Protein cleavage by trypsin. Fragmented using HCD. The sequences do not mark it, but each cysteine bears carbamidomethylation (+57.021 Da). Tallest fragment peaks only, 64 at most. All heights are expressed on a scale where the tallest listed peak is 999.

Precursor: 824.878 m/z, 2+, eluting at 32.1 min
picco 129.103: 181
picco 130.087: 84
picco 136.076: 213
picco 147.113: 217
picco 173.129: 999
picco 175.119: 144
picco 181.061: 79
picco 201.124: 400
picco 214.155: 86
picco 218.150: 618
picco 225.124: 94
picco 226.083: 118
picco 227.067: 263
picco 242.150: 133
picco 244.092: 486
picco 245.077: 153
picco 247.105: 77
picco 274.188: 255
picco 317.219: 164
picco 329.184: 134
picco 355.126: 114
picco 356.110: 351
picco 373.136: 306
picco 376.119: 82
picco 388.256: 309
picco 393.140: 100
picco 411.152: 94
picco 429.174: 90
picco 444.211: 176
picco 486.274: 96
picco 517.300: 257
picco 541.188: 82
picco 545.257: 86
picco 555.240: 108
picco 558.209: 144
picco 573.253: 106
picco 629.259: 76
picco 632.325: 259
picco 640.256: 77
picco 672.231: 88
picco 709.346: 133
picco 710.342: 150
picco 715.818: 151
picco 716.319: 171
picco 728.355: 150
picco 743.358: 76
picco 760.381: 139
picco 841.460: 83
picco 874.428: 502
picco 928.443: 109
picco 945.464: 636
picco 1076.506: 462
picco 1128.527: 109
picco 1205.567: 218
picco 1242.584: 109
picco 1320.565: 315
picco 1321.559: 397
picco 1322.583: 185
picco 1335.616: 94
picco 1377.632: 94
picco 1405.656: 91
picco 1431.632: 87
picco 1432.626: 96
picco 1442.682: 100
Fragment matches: 129.103 y1-H2O, 130.087 y1-NH3, 147.113 y1, 173.129 a2, 201.124 b2, 214.155 int(LQ-CO), 218.150 y2, 227.067 int(DE-H2O), 242.150 int(LQ), 244.092 int(QD), 245.077 int(DE), 317.219 y3, 329.184 b3, 355.126 int(QDE-H2O), 373.136 int(QDE), 376.119 int(DEM), 388.256 y4, 429.174 int(ANQD), 444.211 b4, 517.300 y5, 545.257 a5, 555.240 b5-H2O, 573.253 b5, 632.325 y6, 715.818 y13-H2O^2+, 716.319 y13-H2O^2+ iso1, 743.358 y7-NH3, 760.381 y7, 874.428 y8, 928.443 y9-NH3, 945.464 y9, 1076.506 y10, 1320.565 y12, 1321.559 y12 iso1
ID: SLQDEMANQDEAVAK, 0.99
PTMs: none | Chemical formula: C66H109N19O28S | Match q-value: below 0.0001 | Measured neutral mass: 1647.741 Da | Residues the ladder does not order: S1-L2